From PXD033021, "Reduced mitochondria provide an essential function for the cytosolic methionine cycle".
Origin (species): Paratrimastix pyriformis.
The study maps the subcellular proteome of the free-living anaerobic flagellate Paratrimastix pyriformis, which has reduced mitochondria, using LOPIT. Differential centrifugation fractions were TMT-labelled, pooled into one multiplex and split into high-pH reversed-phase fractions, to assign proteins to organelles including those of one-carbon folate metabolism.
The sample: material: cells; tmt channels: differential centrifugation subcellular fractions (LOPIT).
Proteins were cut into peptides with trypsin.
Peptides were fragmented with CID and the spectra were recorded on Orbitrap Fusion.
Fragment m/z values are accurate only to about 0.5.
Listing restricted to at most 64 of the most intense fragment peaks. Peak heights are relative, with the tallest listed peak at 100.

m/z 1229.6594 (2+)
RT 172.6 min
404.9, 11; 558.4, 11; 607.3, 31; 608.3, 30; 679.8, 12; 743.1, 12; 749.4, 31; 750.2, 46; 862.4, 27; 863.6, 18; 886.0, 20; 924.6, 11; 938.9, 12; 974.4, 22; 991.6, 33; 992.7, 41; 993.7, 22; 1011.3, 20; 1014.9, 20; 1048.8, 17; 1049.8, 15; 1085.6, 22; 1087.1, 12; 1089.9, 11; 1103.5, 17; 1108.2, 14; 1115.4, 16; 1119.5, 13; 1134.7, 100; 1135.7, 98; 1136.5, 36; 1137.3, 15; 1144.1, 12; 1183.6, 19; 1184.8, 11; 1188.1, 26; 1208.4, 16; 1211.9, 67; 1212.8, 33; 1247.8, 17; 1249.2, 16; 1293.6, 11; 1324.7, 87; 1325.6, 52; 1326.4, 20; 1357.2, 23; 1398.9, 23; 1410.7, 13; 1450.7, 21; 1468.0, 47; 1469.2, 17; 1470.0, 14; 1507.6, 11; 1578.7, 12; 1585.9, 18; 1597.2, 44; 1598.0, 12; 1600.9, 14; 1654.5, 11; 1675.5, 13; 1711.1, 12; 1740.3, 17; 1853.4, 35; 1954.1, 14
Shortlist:
1. [+229.1629]-DFDAALEGYIPIFMAQAK[+229.1629], probability 0.90
Molecular formula: C109[13C]8H178N22[15N]2O31S; Calculated monoisotopic mass: 2457.3020 Da; Precursor mass error: +0.9 ppm; Bonds covered: 8 of 17; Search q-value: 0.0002; Taxon: Paratrimastix pyriformis; Observed mass: 2457.304 Da
Fragment ions:
y3-NH3 558.4
b3 607.3
b5 749.4
b6 862.4
b6 M+1 863.6
y6 924.6
b7 991.6
b8 or y17-H2O^2+ 1048.8
y8 1134.7
a9 1183.6
b9 1211.9
b9 M+1 1212.8
y9 1247.8
b10 1324.7
b10 M+1 1325.6
y10 1410.7
y11 1468.0
y12 1597.2
y12 M+1 1598.0